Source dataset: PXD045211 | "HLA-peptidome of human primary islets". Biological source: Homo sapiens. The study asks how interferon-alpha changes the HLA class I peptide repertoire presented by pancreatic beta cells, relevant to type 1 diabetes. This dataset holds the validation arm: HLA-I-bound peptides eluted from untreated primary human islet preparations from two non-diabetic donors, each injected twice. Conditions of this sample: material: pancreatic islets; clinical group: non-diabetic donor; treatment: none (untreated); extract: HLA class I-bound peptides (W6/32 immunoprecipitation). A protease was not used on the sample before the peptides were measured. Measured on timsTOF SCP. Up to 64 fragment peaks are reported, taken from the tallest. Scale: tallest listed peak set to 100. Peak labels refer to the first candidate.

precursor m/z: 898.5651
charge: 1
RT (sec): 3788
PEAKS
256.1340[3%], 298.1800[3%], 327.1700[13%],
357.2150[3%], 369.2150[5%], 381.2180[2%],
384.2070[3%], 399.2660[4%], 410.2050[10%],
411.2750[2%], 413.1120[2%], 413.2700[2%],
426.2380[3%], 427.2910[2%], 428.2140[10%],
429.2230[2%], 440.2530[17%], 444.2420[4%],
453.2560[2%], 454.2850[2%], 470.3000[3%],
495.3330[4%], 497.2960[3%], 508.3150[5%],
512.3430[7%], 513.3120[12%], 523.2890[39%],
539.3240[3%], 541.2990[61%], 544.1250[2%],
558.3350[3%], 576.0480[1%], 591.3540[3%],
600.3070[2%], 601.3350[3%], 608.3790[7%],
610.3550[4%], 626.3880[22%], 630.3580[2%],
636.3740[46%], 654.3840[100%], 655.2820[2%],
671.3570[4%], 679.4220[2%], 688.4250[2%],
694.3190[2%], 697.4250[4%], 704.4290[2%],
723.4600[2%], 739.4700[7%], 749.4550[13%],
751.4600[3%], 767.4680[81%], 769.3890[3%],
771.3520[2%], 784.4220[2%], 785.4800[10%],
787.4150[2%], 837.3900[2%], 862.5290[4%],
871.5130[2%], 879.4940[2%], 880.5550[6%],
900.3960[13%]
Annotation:
| m/z | ion |
|---|---|
| 256.1340 | int PSA |
| 298.1800 | b3 |
| 327.1700 | int PSAA |
| 357.2150 | int AATL |
| 369.2150 | b4 |
| 399.2660 | int ATLI |
| 428.2140 | int PSAAT |
| 429.2230 | int PSAAT M+1 |
| 440.2530 | b5 |
| 512.3430 | y5-18 |
| 513.3120 | a6 |
| 523.2890 | b6-18 |
| 541.2990 | b6 |
| 626.3880 | a7 |
| 636.3740 | b7-18 |
| 654.3840 | b7 |
| 688.4250 | y7 |
| 739.4700 | a8 |
| 749.4550 | b8-18 |
| 767.4680 | b8 |
| 785.4800 | y8 |
| 880.5550 | prec-18 |
Candidates, best first:
#1 IPSAATLII (prob. 0.99)
Mods: none
Precursor error: +4.8 ppm
Backbone bonds with an ion: 8 of 8
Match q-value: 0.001
From protein: Calsyntenin-3 (CLSTN3, Q9BQT9)
Location: 844-852
Species: Homo sapiens
Stretches of unproven order: none